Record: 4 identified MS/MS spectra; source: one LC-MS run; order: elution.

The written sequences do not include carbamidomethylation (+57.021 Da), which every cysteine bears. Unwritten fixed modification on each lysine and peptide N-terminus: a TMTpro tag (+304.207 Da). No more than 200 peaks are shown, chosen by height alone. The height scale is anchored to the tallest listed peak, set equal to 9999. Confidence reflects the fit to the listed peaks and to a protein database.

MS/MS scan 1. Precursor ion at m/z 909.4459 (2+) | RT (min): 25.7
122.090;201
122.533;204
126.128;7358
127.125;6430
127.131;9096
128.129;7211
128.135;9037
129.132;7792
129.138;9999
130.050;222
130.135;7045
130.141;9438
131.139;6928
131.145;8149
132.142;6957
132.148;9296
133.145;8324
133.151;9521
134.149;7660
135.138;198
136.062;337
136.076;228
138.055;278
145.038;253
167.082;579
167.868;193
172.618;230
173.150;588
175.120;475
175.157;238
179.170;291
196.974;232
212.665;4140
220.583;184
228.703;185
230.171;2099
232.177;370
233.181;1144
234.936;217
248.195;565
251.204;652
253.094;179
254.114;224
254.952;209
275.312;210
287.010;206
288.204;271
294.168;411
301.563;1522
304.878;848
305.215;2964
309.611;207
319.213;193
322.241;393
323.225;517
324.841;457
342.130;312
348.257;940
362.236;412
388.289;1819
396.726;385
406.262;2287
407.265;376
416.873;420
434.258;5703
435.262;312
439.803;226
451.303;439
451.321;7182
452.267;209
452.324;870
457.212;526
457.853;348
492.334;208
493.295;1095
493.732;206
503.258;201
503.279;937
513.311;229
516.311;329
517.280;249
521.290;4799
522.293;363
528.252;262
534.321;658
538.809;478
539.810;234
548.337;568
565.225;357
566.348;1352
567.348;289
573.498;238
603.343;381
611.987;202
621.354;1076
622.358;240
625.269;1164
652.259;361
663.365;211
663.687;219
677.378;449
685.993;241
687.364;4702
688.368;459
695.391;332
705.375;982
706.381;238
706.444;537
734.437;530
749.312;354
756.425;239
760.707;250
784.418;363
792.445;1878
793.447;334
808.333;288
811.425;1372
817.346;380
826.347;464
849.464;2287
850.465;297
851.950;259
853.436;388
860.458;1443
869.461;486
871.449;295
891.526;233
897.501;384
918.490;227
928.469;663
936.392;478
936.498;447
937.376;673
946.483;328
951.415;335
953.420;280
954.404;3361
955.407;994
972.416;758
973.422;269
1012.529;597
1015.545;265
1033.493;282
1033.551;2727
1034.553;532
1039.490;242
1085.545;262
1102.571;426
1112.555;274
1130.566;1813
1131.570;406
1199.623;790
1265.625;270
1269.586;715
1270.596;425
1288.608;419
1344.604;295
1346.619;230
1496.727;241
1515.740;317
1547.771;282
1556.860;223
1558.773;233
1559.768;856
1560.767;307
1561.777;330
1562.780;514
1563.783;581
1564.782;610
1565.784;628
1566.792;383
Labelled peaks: 451.321 = y1 +K, 566.348 = y2 +D, 695.391 = y3 +E, 792.445 = y4 +P, 849.464 = y5 +G, 936.498 = y6 +S, 1033.551 = y7 +P, 517.280 = y7++, 434.258 = b1 +E, 521.290 = b2 +S, 548.337 = y2-H2O, 677.378 = y3-H2O, 918.490 = y6-H2O, 1015.545 = y7-H2O, 1102.571 = y8-H3PO4, 1199.623 = y9-H3PO4, 503.279 = b2-H2O, 687.364 = b4-H3PO4, 784.418 = b5-H3PO4, 871.449 = b6-H3PO4, 951.415 = b6-H2O, 928.469 = b7-H3PO4, 1269.586 = b10-H3PO4, 406.262 = a1, 493.295 = a2, 860.458 = precursor-H3PO4++, 342.130 = internal-PED, 305.215 = whole tag, 126.128 = reporter ion, 127.125 = reporter ion, 127.131 = reporter ion, 128.129 = reporter ion, 128.135 = reporter ion, 129.132 = reporter ion, 129.138 = reporter ion, 130.135 = reporter ion, 130.141 = reporter ion, 131.139 = reporter ion, 131.145 = reporter ion, 132.142 = reporter ion, 132.148 = reporter ion, 133.145 = reporter ion, 133.151 = reporter ion, 134.149 = reporter ion, 407.265 = a1 isotope, 435.262 = b1 isotope, 452.324 = y1 isotope, 522.293 = b2 isotope, 567.348 = y2 isotope, 688.368 = b4-H3PO4 isotope, 793.447 = y4 isotope, 850.465 = y5 isotope, 1034.553 = y7 isotope, 1270.596 = b10-H3PO4 isotope
ID: ESPS(ph)PSGPEDK
Probability correct: 0.99
Could also be: nothing close

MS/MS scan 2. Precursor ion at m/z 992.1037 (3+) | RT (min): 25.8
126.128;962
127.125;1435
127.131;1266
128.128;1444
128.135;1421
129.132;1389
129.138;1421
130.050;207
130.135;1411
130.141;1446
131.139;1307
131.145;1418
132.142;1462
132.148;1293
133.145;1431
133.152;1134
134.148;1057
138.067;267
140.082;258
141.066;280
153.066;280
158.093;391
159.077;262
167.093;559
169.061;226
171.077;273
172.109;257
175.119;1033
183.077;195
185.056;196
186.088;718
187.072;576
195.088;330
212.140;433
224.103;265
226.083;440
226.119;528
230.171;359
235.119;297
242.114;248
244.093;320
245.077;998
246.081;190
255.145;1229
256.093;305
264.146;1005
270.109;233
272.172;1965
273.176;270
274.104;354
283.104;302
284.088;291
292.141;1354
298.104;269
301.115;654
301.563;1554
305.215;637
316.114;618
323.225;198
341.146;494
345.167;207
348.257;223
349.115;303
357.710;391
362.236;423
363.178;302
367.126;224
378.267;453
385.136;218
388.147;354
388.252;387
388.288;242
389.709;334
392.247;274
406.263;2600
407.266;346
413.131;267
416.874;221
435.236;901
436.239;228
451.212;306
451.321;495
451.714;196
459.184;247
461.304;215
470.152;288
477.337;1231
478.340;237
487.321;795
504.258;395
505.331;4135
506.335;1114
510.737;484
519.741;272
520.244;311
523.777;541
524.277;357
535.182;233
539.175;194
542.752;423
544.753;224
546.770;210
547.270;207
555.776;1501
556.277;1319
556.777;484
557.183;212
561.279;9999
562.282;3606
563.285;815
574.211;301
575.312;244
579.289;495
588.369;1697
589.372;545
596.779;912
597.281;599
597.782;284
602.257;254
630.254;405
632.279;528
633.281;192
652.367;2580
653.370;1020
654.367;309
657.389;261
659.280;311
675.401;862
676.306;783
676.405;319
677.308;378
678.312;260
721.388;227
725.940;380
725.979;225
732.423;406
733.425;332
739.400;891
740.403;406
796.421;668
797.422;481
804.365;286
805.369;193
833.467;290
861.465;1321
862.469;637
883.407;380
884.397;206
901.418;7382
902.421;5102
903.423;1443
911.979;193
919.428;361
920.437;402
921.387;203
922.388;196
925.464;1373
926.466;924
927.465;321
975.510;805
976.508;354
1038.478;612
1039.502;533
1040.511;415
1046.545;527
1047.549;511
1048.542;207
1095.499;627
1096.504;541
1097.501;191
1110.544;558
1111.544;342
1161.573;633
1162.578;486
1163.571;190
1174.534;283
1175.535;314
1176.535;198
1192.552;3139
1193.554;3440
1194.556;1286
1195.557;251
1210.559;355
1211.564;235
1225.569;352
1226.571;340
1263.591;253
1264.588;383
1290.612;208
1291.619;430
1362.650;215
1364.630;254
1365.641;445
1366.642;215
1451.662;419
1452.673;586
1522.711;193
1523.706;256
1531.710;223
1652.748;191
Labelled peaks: 175.119 = y1 +R, 272.172 = y2 +P, 435.236 = y3 +Y, 406.263 = b1 +T, 505.331 = b2 +V, 652.367 = b3 +M(ox), 739.400 = b4 +S, 796.421 = b5 +G, 925.464 = b6 +E, 1039.502 = b7 +N, 1110.544 = b8 +A, 1225.569 = b9 +D, 158.093 = y1-NH3, 255.145 = y2-NH3, 504.258 = y4-H3PO4, 561.279 = y5-H3PO4, 676.306 = y6-H3PO4, 804.365 = y7-H3PO4, 901.418 = y8-H3PO4, 451.212 = y8-H3PO4++, 1038.478 = y9-H3PO4, 519.741 = y9-H3PO4++, 1095.499 = y10-H3PO4, 1192.552 = y11-H3PO4, 596.779 = y11-H3PO4++, 1263.591 = y12-H3PO4, 1364.630 = y13-H3PO4, 1451.662 = y14-H3PO4, 1522.711 = y15-H3PO4, 487.321 = b2-H2O, 588.369 = b3-CH4SO, 675.401 = b4-CH4SO, 721.388 = b4-H2O, 732.423 = b5-CH4SO, 861.465 = b6-CH4SO, 975.510 = b7-CH4SO, 1046.545 = b8-CH4SO, 1161.573 = b9-CH4SO, 1290.612 = b10-CH4SO, 378.267 = a1, 477.337 = a2, 141.066 = internal-AS-H2O, 159.077 = internal-AS, 167.093 = internal-GH-CO, 169.061 = internal-GE-H2O, 186.088 = internal-NA, 187.072 = internal-GE, 195.088 = internal-GH, 226.083 = internal-EN-H2O, 226.119 = internal-PQ, 235.119 = internal-HP, 244.093 = internal-EN, 245.077 = internal-DE, 256.093 = internal-SGE-H2O, 274.104 = internal-SGE, 283.104 = internal-GEN-H2O, 292.141 = internal-PGH, 298.104 = internal-ADE-H2O, 301.115 = internal-GEN, 316.114 = internal-ADE, 341.146 = internal-PQD, 363.178 = internal-HPQ, 388.147 = internal-SGEN, 632.279 = internal-PGHPQD, 305.215 = whole tag, 126.128 = reporter ion, 127.125 = reporter ion, 127.131 = reporter ion, 128.128 = reporter ion, 128.135 = reporter ion, 129.132 = reporter ion, 129.138 = reporter ion, 130.135 = reporter ion, 130.141 = reporter ion, 131.139 = reporter ion, 131.145 = reporter ion, 132.142 = reporter ion, 132.148 = reporter ion, 133.145 = reporter ion, 133.152 = reporter ion, 134.148 = reporter ion, 246.081 = internal-DE isotope, 273.176 = y2 isotope, 407.266 = b1 isotope, 436.239 = y3 isotope, 451.714 = y8-H3PO4++ isotope, 478.340 = a2 isotope, 506.335 = b2 isotope, 520.244 = y9-H3PO4++ isotope, 562.282 = y5-H3PO4 isotope, 563.285 = y5-H3PO4 2nd isotope, 589.372 = b3-CH4SO isotope, 597.281 = y11-H3PO4++ isotope, 597.782 = y11-H3PO4++ 2nd isotope, 633.281 = internal-PGHPQD isotope, 653.370 = b3 isotope, 676.405 = b4-CH4SO isotope, 677.308 = y6-H3PO4 isotope, 678.312 = y6-H3PO4 2nd isotope, 733.425 = b5-CH4SO isotope, 740.403 = b4 isotope, 797.422 = b5 isotope, 805.369 = y7-H3PO4 isotope, 862.469 = b6-CH4SO isotope, 902.421 = y8-H3PO4 isotope, 903.423 = y8-H3PO4 2nd isotope, 926.466 = b6 isotope, 927.465 = b6 2nd isotope, 976.508 = b7-CH4SO isotope, 1040.511 = b7 isotope, 1047.549 = b8-CH4SO isotope, 1096.504 = y10-H3PO4 isotope, 1097.501 = y10-H3PO4 2nd isotope, 1111.544 = b8 isotope, 1162.578 = b9-CH4SO isotope, 1193.554 = y11-H3PO4 isotope, 1194.556 = y11-H3PO4 2nd isotope, 1195.557 = y11-H3PO4 3rd isotope, 1226.571 = b9 isotope, 1264.588 = y12-H3PO4 isotope, 1452.673 = y14-H3PO4 isotope, 1523.706 = y15-H3PO4 isotope
ID: TVM(ox)SGENADEASTAPGHPQDGS(ph)YPR
Probability correct: 0.99
Could also be: nothing close

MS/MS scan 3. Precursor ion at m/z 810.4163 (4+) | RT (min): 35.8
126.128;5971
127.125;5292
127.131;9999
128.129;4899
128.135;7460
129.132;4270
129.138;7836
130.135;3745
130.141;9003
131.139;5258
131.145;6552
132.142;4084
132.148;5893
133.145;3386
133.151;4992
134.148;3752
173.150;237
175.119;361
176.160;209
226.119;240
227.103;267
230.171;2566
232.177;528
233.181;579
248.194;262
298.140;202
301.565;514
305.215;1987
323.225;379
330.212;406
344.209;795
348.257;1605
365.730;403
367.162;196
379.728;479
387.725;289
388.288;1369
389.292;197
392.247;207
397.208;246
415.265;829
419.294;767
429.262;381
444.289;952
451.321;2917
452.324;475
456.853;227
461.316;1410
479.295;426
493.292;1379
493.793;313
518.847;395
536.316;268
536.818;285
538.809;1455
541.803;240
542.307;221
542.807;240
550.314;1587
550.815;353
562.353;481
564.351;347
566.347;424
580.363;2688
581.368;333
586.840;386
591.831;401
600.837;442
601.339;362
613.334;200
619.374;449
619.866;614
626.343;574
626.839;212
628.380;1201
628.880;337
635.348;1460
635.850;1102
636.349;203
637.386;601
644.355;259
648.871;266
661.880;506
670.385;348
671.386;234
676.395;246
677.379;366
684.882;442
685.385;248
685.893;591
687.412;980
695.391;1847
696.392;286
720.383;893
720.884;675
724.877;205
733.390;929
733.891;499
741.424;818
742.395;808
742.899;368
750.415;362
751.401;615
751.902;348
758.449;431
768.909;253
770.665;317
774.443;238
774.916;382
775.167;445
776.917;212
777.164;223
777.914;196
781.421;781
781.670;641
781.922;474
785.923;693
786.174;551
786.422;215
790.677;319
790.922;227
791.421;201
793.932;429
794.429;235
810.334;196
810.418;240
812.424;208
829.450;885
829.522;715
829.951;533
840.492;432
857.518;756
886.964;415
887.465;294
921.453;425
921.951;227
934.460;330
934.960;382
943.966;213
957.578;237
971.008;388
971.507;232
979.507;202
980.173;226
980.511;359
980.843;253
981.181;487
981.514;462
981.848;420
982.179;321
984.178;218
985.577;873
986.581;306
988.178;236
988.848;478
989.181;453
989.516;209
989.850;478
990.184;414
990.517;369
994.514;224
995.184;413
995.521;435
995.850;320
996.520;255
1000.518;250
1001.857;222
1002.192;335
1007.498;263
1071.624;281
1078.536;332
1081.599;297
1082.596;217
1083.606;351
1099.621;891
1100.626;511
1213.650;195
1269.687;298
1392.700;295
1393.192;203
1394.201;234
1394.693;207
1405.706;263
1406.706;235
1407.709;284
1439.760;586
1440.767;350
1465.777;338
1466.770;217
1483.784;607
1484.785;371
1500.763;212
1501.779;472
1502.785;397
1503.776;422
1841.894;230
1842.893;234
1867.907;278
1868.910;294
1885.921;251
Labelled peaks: 451.321 = y1 +K, 580.363 = y2 +E, 695.391 = y3 +D, 564.351 = y4++ +K, 628.380 = y5++ +Q, 685.893 = y6++ +D, 750.415 = y7++ +E, 793.932 = y8++ +S, 829.450 = y9++ +A, 886.964 = y10++ +D, 461.316 = b1 +R, 687.412 = b3 +PE, 344.209 = b3++, 758.449 = b4 +A, 379.728 = b4++, 857.518 = b5 +V, 429.262 = b5++, 985.577 = b6 +Q, 493.292 = b6++, 1099.621 = b7 +N, 550.314 = b7++, 600.837 = b8++ +T, 562.353 = y2-H2O, 677.379 = y3-H2O, 619.374 = y5-H2O++, 619.866 = y5-NH3++, 971.008 = y12-H3PO4++, 670.385 = b3-NH3, 741.424 = b4-NH3, 840.492 = b5-NH3, 1081.599 = b7-H2O, 541.803 = b7-NH3++, 591.831 = b8-H2O++, 1269.687 = b9-H3PO4, 635.348 = b9-H3PO4++, 684.882 = b10-H3PO4++, 1483.784 = b11-H3PO4, 742.395 = b11-H3PO4++, 1885.921 = b15-H3PO4, 1007.498 = b16-H3PO4++, 829.522 = a5, 957.578 = a6, 1071.624 = a7, 785.923 = precursor-H3PO4++++, 810.418 = precursor++++, 227.103 = internal-PE, 298.140 = internal-PEA, 397.208 = internal-PEAV, 676.395 = internal-DQK, 791.421 = internal-DQKD, 305.215 = whole tag, 126.128 = reporter ion, 127.125 = reporter ion, 127.131 = reporter ion, 128.129 = reporter ion, 128.135 = reporter ion, 129.132 = reporter ion, 129.138 = reporter ion, 130.135 = reporter ion, 130.141 = reporter ion, 131.139 = reporter ion, 131.145 = reporter ion, 132.142 = reporter ion, 132.148 = reporter ion, 133.145 = reporter ion, 133.151 = reporter ion, 134.148 = reporter ion, 452.324 = y1 isotope, 493.793 = b6++ isotope, 542.307 = b7-NH3++ isotope, 542.807 = b7-NH3++ 2nd isotope, 550.815 = b7++ isotope, 581.368 = y2 isotope, 601.339 = b8++ isotope, 628.880 = y5++ isotope, 635.850 = b9-H3PO4++ isotope, 636.349 = b9-H3PO4++ 2nd isotope, 671.386 = b3-NH3 isotope, 685.385 = b10-H3PO4++ isotope, 696.392 = y3 isotope, 742.899 = b11-H3PO4++ isotope, 786.174 = precursor-H3PO4++++ isotope, 786.422 = precursor-H3PO4++++ 2nd isotope, 794.429 = y8++ isotope, 829.951 = y9++ isotope, 887.465 = y10++ isotope, 971.507 = y12-H3PO4++ isotope, 986.581 = b6 isotope, 1082.596 = b7-H2O isotope, 1100.626 = b7 isotope, 1484.785 = b11-H3PO4 isotope
ID: RPEAVQNTS(ph)VDASEDQKDEK
Probability correct: 0.90
Could also be: RPEAVQNT(ph)SVDASEDQKDEK (confidence 0.10)

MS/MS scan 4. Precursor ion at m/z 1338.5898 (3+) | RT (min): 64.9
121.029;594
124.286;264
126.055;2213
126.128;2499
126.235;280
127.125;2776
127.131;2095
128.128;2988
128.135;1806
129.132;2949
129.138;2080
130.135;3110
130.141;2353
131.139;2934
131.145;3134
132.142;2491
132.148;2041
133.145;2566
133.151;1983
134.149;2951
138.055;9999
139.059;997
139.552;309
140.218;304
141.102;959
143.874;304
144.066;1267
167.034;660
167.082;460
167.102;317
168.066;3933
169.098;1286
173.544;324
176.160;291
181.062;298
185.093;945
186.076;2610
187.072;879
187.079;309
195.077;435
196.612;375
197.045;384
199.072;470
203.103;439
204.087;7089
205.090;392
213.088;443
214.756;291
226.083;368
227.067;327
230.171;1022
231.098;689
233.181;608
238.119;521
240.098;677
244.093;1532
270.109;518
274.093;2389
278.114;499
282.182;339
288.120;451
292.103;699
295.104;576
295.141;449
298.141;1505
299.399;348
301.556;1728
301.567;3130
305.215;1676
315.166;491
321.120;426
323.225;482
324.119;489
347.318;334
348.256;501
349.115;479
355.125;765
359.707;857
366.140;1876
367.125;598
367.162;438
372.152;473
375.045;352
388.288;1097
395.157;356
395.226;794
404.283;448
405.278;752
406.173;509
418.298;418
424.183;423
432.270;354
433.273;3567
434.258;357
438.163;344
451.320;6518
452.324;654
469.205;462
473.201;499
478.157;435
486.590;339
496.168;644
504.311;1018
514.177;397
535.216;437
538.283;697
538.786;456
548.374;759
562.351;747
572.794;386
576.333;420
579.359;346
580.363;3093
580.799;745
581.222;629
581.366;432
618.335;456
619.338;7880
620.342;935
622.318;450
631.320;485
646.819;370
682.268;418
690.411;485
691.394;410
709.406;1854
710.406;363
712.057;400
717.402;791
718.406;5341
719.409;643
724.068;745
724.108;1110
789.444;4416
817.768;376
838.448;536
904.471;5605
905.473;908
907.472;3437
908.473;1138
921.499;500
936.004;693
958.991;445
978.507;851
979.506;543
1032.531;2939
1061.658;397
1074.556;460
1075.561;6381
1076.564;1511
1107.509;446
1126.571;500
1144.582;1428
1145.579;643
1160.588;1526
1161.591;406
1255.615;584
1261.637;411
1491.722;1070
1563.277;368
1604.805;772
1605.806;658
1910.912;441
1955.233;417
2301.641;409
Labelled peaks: 451.320 = y1 +K, 580.363 = y2 +E, 709.406 = y3 +E, 838.448 = y4 +E, 433.273 = b1 +Q, 504.311 = b2 +A, 619.338 = b3 +D, 718.406 = b4 +V, 789.444 = b5 +A, 904.471 = b6 +D, 1032.531 = b7 +Q, 1160.588 = b8 +Q, 1261.637 = b9 +T, 1491.722 = b11 +TE, 1604.805 = b12 +L, 562.351 = y2-H2O, 691.394 = y3-H2O, 907.472 = y5-H3PO4, 978.507 = y6-H3PO4, 1075.561 = y7-H3PO4, 538.283 = y7-H3PO4++, 405.278 = a1, 690.411 = a4, 141.102 = internal-PA-CO, 169.098 = internal-PA, 185.093 = internal-TT-H2O, 187.072 = internal-AD, 203.103 = internal-TT, 213.088 = internal-TE-H2O, 231.098 = internal-TE, 244.093 = internal-DQ, 270.109 = internal-GET-H2O, 282.182 = internal-LPA, 288.120 = internal-GET, 298.141 = internal-PAE, 372.152 = internal-DQQ, 469.205 = internal-PAENG, 473.201 = internal-DQQT, 305.215 = whole tag, 126.128 = reporter ion, 127.125 = reporter ion, 127.131 = reporter ion, 128.128 = reporter ion, 128.135 = reporter ion, 129.132 = reporter ion, 129.138 = reporter ion, 130.135 = reporter ion, 130.141 = reporter ion, 131.139 = reporter ion, 131.145 = reporter ion, 132.142 = reporter ion, 132.148 = reporter ion, 133.145 = reporter ion, 133.151 = reporter ion, 134.149 = reporter ion, 452.324 = y1 isotope, 538.786 = y7-H3PO4++ isotope, 581.366 = y2 isotope, 620.342 = b3 isotope, 710.406 = y3 isotope, 719.409 = b4 isotope, 905.473 = b6 isotope, 908.473 = y5-H3PO4 isotope, 979.506 = y6-H3PO4 isotope, 1076.564 = y7-H3PO4 isotope, 1161.591 = b8 isotope, 1605.806 = b12 isotope
ID: QADVADQQTTELPAENGETENQS(ph)PAS(ph)EEEK
Probability correct: 0.95
Could also be: nothing close

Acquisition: Sample from Mus musculus. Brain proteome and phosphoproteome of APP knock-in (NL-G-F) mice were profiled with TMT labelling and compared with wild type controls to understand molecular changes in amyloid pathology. Brains lysed, digested, labeled with 16 TMT tags and pooled; basic pH RP fractionation, 95% phosphopeptide enrichment and 5% whole proteome; nano-LC 2.5 h (proteome) or 4 h (phospho) gradient on Q Exactive HF. Experimental condition: material: brain. Cleaved with trypsin. Run on Q Exactive HF, fragmented with HCD.